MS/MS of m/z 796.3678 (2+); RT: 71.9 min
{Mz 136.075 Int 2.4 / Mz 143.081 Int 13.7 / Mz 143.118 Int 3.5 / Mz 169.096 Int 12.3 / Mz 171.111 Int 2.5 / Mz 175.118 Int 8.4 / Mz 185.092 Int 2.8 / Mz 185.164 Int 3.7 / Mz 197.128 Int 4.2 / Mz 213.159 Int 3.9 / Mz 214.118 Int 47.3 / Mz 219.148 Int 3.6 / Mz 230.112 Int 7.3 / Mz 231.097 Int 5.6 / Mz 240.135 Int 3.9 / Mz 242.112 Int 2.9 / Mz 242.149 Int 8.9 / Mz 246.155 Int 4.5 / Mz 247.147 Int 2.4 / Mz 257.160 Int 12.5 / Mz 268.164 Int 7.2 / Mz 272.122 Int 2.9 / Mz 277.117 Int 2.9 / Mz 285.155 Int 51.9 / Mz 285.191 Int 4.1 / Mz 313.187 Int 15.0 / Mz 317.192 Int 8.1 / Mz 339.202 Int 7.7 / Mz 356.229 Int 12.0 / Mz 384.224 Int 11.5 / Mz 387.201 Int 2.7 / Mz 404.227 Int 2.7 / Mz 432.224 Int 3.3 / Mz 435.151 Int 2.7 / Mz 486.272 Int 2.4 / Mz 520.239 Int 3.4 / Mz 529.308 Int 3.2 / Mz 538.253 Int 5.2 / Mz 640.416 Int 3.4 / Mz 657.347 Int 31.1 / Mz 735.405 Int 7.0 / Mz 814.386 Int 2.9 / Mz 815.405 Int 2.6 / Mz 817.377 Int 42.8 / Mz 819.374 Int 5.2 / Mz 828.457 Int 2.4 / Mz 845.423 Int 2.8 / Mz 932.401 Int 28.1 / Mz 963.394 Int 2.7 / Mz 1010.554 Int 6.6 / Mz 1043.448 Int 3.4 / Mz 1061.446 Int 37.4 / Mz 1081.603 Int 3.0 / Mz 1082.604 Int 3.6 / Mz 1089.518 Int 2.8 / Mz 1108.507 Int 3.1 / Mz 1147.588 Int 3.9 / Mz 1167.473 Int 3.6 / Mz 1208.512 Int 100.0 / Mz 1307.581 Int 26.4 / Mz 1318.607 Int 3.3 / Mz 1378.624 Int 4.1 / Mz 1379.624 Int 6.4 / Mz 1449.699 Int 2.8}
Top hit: AAAAVFEDC(+57.02)PGWAAR [very high, 99%]
Modified residues: carbamidomethylation on C9
Calculated monoisotopic mass: 1590.7249 Da
Mass error: -2.4 ppm
Share of listed intensity explained: 74%
Bonds covered: 11 of 14
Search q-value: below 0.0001
Neutral mass: 1590.721 Da
Order taken from the database: P10-W12
Annotated peaks:
{Mz 136.075 Int 2.4 (unassigned) / Mz 143.081 Int 13.7 (b2) / Mz 143.118 Int 3.5 (int(AV-28)) / Mz 169.096 Int 12.3 (unassigned) / Mz 171.111 Int 2.5 (int(AV)) / Mz 175.118 Int 8.4 (y1) / Mz 185.092 Int 2.8 (unassigned) / Mz 185.164 Int 3.7 (unassigned) / Mz 197.128 Int 4.2 (unassigned) / Mz 213.159 Int 3.9 (unassigned) / Mz 214.118 Int 47.3 (b3) / Mz 219.148 Int 3.6 (unassigned) / Mz 230.112 Int 7.3 (unassigned) / Mz 231.097 Int 5.6 (unassigned) / Mz 240.135 Int 3.9 (unassigned) / Mz 242.112 Int 2.9 (unassigned) / Mz 242.149 Int 8.9 (int(AAV)) / Mz 246.155 Int 4.5 (y2) / Mz 247.147 Int 2.4 (unassigned) / Mz 257.160 Int 12.5 (a4) / Mz 268.164 Int 7.2 (unassigned) / Mz 272.122 Int 2.9 (unassigned) / Mz 277.117 Int 2.9 (int(FE)) / Mz 285.155 Int 51.9 (b4) / Mz 285.191 Int 4.1 (unassigned) / Mz 313.187 Int 15.0 (int(AAAV)) / Mz 317.192 Int 8.1 (y3) / Mz 339.202 Int 7.7 (unassigned) / Mz 356.229 Int 12.0 (a5) / Mz 384.224 Int 11.5 (b5) / Mz 387.201 Int 2.7 (unassigned) / Mz 404.227 Int 2.7 (unassigned) / Mz 432.224 Int 3.3 (unassigned) / Mz 435.151 Int 2.7 (unassigned) / Mz 486.272 Int 2.4 (unassigned) / Mz 520.239 Int 3.4 (unassigned) / Mz 529.308 Int 3.2 (unassigned) / Mz 538.253 Int 5.2 (unassigned) / Mz 640.416 Int 3.4 (unassigned) / Mz 657.347 Int 31.1 (y6) / Mz 735.405 Int 7.0 (unassigned) / Mz 814.386 Int 2.9 (unassigned) / Mz 815.405 Int 2.6 (unassigned) / Mz 817.377 Int 42.8 (y7) / Mz 819.374 Int 5.2 (unassigned) / Mz 828.457 Int 2.4 (unassigned) / Mz 845.423 Int 2.8 (unassigned) / Mz 932.401 Int 28.1 (y8) / Mz 963.394 Int 2.7 (unassigned) / Mz 1010.554 Int 6.6 (unassigned) / Mz 1043.448 Int 3.4 (unassigned) / Mz 1061.446 Int 37.4 (y9) / Mz 1081.603 Int 3.0 (unassigned) / Mz 1082.604 Int 3.6 (unassigned) / Mz 1089.518 Int 2.8 (unassigned) / Mz 1108.507 Int 3.1 (unassigned) / Mz 1147.588 Int 3.9 (unassigned) / Mz 1167.473 Int 3.6 (unassigned) / Mz 1208.512 Int 100.0 (y10) / Mz 1307.581 Int 26.4 (y11) / Mz 1318.607 Int 3.3 (unassigned) / Mz 1378.624 Int 4.1 (y12) / Mz 1379.624 Int 6.4 (y12 isotope) / Mz 1449.699 Int 2.8 (unassigned)}

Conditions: Sample origin: Homo sapiens. Conditions of this sample: material: retinal pigment epithelium, organelle-enriched fraction; clinical group: no AMD (Minnesota Grading System stage 1). Proteins were cut into peptides with trypsin. Instrument of acquisition: Orbitrap Fusion Lumos.